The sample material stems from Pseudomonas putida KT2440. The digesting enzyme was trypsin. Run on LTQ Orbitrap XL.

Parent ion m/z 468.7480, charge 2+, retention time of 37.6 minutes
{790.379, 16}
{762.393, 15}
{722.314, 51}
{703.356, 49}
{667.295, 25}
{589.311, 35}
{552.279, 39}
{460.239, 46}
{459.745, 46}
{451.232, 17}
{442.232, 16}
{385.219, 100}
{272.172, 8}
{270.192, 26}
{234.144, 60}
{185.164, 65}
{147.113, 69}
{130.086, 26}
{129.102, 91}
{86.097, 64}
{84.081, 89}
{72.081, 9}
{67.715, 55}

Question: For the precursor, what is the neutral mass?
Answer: 935.481 Da, found by subtracting 1.00728 from the m/z and multiplying the difference by 2.

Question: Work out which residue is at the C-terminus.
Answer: Residue: lysine (K).

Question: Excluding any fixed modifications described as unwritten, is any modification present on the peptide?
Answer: Yes, it bears deamidation on N3.

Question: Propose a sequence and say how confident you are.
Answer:
1. RIN[Deamidated]GFNSK (99%)

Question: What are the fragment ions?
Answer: [(385.219, "b(3)"), (129.102, "y(1)-H2O"), (84.081, "imm K-NH3"), (147.113, "y(1)"), (86.097, "imm L/I"), (234.144, "y(2)"), (703.356, "b(6)"), (459.745, "parent-H2O 2+"), (460.239, "parent-NH3 2+"), (552.279, "y(5)"), (589.311, "b(5)"), (270.192, "b(2)"), (130.086, "y(1)-NH3"), (667.295, "y(6)"), (442.232, "b(4)"), (790.379, "b(7)"), (762.393, "y(7)-H2O")]

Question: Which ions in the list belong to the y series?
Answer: y1, y2, y5 and y6.

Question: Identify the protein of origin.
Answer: Phosphoenolpyruvate carboxykinase (ATP) (pckA, A5VX32), residues 400 to 407.